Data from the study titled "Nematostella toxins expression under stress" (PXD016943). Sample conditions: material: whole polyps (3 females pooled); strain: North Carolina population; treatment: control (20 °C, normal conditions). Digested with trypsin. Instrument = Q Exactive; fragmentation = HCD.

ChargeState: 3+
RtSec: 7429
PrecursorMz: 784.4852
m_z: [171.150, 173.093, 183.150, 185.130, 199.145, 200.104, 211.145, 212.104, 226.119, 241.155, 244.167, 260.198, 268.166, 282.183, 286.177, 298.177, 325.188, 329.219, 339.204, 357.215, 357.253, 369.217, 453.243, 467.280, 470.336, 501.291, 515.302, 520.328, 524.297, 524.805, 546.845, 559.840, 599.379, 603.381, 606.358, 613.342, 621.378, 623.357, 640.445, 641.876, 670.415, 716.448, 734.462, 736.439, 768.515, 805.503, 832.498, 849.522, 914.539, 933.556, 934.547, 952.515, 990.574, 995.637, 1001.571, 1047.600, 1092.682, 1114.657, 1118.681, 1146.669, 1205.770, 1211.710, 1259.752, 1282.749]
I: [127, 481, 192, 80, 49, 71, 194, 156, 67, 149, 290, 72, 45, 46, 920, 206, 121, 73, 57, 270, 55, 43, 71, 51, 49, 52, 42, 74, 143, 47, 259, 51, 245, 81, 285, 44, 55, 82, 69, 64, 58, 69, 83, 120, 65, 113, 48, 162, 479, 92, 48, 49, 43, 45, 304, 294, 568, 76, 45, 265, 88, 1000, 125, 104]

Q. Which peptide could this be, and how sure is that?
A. LLHGVTIAQGGVLPNIQAVLLPK
Confidence in the match: 99%
Competing matches: none found

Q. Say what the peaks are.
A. 244.17 (y2); 357.25 (y3); 470.34 (y4); 640.45 (y6); 995.64 (y9); 1092.68 (y10); 546.85 (y10^2); 1205.77 (y11); 603.38 (y11^2); 520.33 (b5); 621.38 (b6); 734.46 (b7); 805.50 (b8); 933.56 (b9); 467.28 (b9^2); 990.57 (b10); 1047.60 (b11); 524.30 (b11^2); 1146.67 (b12); 1259.75 (b13); 716.45 (b7-H2O); 515.30 (b11-H2O^2); 1118.68 (a12); 325.19 (int. LPN); 623.36 (int. PNIQAV)
Probably mixed in: TALAPLSPFAPLEIK, 2+, precursor 784.47. Ions: 173.09 (b2); 260.20 (y2); 286.18 (b3); 357.22 (b4); 599.38 (y5); 670.42 (y6); 914.54 (y8); 1001.57 (y9); 1114.66 (y10); 1211.71 (y11); 1282.75 (y12)